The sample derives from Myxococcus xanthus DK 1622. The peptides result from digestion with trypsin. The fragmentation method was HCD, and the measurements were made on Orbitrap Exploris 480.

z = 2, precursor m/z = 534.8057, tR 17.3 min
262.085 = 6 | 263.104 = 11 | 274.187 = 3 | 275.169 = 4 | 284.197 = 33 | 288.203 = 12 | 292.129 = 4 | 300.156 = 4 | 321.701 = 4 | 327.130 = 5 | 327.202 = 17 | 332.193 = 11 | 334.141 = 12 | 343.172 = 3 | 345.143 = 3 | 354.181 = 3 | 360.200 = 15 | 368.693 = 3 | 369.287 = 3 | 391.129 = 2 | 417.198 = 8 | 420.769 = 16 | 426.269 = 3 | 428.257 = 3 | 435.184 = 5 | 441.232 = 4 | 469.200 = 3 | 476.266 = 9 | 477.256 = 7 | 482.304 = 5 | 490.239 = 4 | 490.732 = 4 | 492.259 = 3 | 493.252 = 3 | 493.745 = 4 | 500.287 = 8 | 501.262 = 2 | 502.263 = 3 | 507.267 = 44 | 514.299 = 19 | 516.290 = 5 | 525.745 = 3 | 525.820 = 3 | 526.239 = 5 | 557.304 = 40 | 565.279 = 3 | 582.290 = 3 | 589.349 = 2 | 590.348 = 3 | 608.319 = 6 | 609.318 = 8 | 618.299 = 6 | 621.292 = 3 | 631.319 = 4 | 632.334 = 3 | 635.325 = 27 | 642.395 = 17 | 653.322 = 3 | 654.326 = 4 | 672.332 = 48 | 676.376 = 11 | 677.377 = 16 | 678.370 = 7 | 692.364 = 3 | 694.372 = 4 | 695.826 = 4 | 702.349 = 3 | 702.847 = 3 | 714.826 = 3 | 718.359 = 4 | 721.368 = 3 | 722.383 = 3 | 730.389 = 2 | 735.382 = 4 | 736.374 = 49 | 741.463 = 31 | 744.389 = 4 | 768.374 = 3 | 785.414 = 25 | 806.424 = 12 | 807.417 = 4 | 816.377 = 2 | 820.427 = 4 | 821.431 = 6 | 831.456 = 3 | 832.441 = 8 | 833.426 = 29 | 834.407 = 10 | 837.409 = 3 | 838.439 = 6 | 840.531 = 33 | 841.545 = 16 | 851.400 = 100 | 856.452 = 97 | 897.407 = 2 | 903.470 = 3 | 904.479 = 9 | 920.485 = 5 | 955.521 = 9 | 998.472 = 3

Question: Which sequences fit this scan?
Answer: IVAIDGPAGAGK
Match confidence: 99%

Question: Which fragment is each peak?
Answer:
275.17,y3 +AGK
332.19,y4 +G
500.29,y6 +PA
557.30,y7 +G
672.33,y8 +D
785.41,y9 +I
856.45,y10 +A
955.52,y11 +V
284.20,b3 +IVA
654.33,y8-H2O
838.44,y10-H2O
300.16,int. AID

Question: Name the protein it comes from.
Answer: Cytidylate kinase (cmk, Q1D557), residues 7 to 18.

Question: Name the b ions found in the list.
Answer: b3.

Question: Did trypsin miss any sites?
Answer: None present.

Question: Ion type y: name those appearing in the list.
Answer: y3, y4, y6, y7, y8, y9, y10 and y11.